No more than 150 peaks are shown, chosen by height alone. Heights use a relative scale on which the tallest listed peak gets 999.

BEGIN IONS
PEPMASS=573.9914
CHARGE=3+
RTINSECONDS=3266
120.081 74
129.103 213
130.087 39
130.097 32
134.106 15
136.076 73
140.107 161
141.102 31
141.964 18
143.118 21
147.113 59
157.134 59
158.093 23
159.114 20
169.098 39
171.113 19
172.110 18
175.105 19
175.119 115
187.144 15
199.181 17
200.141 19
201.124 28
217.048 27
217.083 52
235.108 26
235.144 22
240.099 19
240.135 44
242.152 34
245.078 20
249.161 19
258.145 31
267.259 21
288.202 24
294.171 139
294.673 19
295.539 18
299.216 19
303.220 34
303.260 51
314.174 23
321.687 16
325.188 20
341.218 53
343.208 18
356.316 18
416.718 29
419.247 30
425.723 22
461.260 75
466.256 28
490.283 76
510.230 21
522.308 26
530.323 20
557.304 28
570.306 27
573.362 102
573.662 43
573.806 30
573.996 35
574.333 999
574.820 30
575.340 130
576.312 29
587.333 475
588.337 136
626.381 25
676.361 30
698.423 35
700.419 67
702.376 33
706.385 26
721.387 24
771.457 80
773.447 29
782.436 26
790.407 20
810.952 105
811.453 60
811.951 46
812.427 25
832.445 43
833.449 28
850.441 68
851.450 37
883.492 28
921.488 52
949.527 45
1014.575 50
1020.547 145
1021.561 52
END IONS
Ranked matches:
- VGK[Propionyl]VEHGSVALPAIMR | probable, 90%
Formula: C76H130N22O21S
Monoisotopic mass: 1718.9502 Da
Mass error: +1.3 ppm
Matched intensity: 45%
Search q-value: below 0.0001
Organism: Homo sapiens
Neutral mass: 1718.952 Da
Peak labels:
a2+	129.103
int. PA-CO	141.102
y1-NH3+	158.093
int. PA	169.098
b3++	171.113
y1+	175.119
int. SVA-H2O	240.135
int. GK[Propionyl]	242.152
int. SVA	258.145
y5++	294.171
y5++ isotope	294.673
b3+	341.218
b8-H2O++	416.718
y3+	419.247
b8++	425.723
b9-H2O++	466.256
y4+	490.283
y5-NH3+	570.306
y11++	576.312
y5+	587.333
y5+ isotope	588.337
y6+	700.419
b6+	706.385
y7+	771.457
y14-H2O++	773.447
y14++	782.436
y15++	810.952
y15++ isotope	811.453
y15++ 2nd isotope	811.951
b8-H2O+	832.445
b8-H2O+ isotope	833.449
b8+	850.441
b8+ isotope	851.450
b9+	949.527
y10+	1014.575
b10+	1020.547

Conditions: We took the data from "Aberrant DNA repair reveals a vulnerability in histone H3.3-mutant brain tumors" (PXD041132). Biological source: Homo sapiens. Experimental condition: strain: U2OS; material: cells (histone gel bands from total extract). The digestion used trypsin. Instrument used: Q Exactive HF. Fragmentation used: HCD.